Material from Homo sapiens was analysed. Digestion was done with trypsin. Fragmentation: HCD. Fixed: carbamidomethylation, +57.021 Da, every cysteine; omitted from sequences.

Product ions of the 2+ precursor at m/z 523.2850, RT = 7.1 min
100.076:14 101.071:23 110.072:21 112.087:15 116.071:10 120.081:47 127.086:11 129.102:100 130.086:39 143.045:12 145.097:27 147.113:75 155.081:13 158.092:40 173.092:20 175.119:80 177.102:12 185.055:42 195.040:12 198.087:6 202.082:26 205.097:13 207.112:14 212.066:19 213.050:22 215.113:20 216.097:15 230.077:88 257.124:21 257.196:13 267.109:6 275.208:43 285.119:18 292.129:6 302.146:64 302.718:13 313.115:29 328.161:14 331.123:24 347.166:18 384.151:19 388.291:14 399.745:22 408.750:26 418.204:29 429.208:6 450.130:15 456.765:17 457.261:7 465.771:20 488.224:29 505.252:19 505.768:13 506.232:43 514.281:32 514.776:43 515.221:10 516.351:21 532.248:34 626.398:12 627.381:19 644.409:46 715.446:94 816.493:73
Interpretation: DNTAQQIKK (confident, 99%)
Chemical formula: C43H76N14O16; Theoretical neutral mass: 1044.5564 Da; Explained intensity: 61%; Cleavages seen: 8 of 8; From protein: Serpin B3 (SERPINB3, P29508); Protein positions: 47-55; Precursor neutral mass: 1044.555 Da
Identified fragments: 101.071 is imm Q, 129.102 is y(1)-H2O, 130.086 is y(1)-NH3, 145.097 is internal TA-CO, 147.113 is y(1), 155.081 is internal TA-H2O, 173.092 is internal TA, 198.087 is internal NT-H2O, 202.082 is a(2), 212.066 is b(2)-H2O, 213.050 is b(2)-NH3, 216.097 is internal NT, 230.077 is b(2), 257.124 is internal QQ, 257.196 is y(2)-H2O, 275.208 is y(2), 313.115 is b(3)-H2O, 328.161 is internal AQQ, 331.123 is b(3), 384.151 is b(4)-H2O, 388.291 is y(3), 399.745 is y(7)-H2O(2+), 408.750 is y(7)(2+), 429.208 is internal TAQQ, 456.765 is y(8)-H2O(2+), 457.261 is y(8)-NH3(2+), 465.771 is y(8)(2+), 514.281 is parent-H2O(2+), 514.776 is parent-NH3(2+), 516.351 is y(4), 627.381 is y(5)-NH3, 644.409 is y(5), 715.446 is y(6), 816.493 is y(7)